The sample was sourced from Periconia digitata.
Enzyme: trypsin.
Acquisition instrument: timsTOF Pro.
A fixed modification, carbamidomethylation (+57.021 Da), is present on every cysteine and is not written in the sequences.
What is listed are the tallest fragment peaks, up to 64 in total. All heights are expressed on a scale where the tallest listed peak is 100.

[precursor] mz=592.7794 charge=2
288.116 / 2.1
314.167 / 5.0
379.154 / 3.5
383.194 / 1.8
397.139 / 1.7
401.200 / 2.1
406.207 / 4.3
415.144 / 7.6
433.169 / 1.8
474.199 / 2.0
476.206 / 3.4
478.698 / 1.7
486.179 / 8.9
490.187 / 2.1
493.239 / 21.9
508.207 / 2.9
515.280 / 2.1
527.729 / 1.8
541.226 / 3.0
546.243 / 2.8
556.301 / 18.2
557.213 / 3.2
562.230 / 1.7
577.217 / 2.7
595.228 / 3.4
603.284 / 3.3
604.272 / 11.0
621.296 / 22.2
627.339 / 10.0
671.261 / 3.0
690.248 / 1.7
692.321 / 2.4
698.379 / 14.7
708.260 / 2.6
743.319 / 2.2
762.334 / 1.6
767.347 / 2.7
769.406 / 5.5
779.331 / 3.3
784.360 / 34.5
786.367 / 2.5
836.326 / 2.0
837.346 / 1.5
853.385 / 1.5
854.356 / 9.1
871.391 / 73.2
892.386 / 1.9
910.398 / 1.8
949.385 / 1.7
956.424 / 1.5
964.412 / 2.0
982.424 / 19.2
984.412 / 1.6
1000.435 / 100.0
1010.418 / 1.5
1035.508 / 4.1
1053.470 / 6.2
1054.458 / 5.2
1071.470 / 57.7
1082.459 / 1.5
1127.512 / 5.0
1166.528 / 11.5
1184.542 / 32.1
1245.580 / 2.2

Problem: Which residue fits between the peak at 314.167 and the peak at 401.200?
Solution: The gap amounts to 87.033; the matching residue is serine (S) at residue mass 87.032.

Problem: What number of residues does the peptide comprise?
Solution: 10 amino acid residues.

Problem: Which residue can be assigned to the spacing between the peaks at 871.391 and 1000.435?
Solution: Taking the difference yields 129.044, in agreement with glutamate (E), residue mass 129.043.

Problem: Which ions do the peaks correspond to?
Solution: 1000.435 -> y8, 871.391 -> y7, 1071.470 -> y9, 784.360 -> y6, 621.296 -> y5, 493.239 -> y4, 982.424 -> y8-H2O, 604.272 -> y5-NH3, 854.356 -> y7-NH3, 1053.470 -> y9-H2O, 1054.458 -> y9-NH3, 314.167 -> b3, 406.207 -> y3, 476.206 -> y4-NH3, 603.284 -> y5-H2O, 546.243 -> b5-H2O, 692.321 -> b6, 401.200 -> b4, 288.116 -> internal AES, 892.386 -> b8-H2O, 910.398 -> b8, 383.194 -> b4-H2O, 527.729 -> y9-NH3^2, 762.334 -> b7-NH3, 853.385 -> y7-H2O

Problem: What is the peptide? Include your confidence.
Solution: LAESYQSMQK
Probability correct: 0.99
Alternatives: none

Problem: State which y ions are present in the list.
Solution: y3, y4, y5, y6, y7, y8 and y9.